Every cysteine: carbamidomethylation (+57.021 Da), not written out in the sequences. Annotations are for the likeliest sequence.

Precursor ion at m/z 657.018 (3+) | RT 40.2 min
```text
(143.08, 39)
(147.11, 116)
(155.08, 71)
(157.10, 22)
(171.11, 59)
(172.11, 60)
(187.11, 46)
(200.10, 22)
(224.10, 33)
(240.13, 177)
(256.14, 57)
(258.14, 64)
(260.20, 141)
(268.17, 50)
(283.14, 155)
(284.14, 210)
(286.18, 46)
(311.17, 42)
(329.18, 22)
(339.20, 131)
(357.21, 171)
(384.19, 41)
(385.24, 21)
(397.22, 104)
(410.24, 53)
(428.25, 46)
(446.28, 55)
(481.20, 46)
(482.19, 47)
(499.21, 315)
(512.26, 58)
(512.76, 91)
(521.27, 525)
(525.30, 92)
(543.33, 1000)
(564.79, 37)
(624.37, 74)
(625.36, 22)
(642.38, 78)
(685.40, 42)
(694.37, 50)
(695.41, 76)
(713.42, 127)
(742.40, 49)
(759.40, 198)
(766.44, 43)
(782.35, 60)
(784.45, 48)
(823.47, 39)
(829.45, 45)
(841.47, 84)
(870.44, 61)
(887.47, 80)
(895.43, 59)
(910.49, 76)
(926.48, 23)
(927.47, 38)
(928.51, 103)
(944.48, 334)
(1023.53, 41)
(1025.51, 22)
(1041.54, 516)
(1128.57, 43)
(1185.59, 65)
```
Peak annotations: 143.08 [internal-AA], 147.11 [y1], 155.08 [internal-PG], 171.11 [internal-VA], 187.11 [internal-VS], 200.10 [internal-AAG], 240.13 [b2-H2O], 256.14 [internal-PW-CO], 258.14 [b2], 260.20 [y2], 268.17 [internal-VSV-H2O], 283.14 [internal-PGQ], 284.14 [internal-PW], 286.18 [internal-VSV], 339.20 [b3-H2O], 357.21 [b3], 384.19 [internal-PGQT], 385.24 [internal-VSVV], 397.22 [internal-PWL], 446.28 [y3], 499.21 [internal-PGQTD], 512.26 [y9-H2O^2], 512.76 [y9-NH3^2], 521.27 [y9^2], 525.30 [b5-H2O], 543.33 [y4], 564.79 [y10^2], 624.37 [b6-H2O], 625.36 [b6-NH3], 642.38 [b6], 695.41 [b7-H2O], 713.42 [b7], 759.40 [y6], 766.44 [b8-H2O], 784.45 [b8], 823.47 [b9-H2O], 841.47 [b9], 870.44 [y7-NH3], 887.47 [y7], 910.49 [b10-H2O], 926.48 [y8-H2O], 927.47 [y8-NH3], 928.51 [b10], 944.48 [y8], 1023.53 [y9-H2O], 1041.54 [y9], 1128.57 [y10], 1185.59 [y11]
Shortlist:
1) EKVSVVAAGSPGQTDPWLK - 99%
Theoretical neutral mass: 1968.0316 Da | Source protein: Branched-chain amino acid ABC transporter, amino acid-binding protein (FRAAL3527, Q0RJZ0) | Location: 147-165 | Neutral mass: 1968.032 Da

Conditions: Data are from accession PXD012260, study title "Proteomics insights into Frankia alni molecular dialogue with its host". The sample is from Frankia alni ACN14a. Recorded for this sample: strain: ACN14a. The enzyme used for digestion was trypsin. Instrument of acquisition: Q Exactive.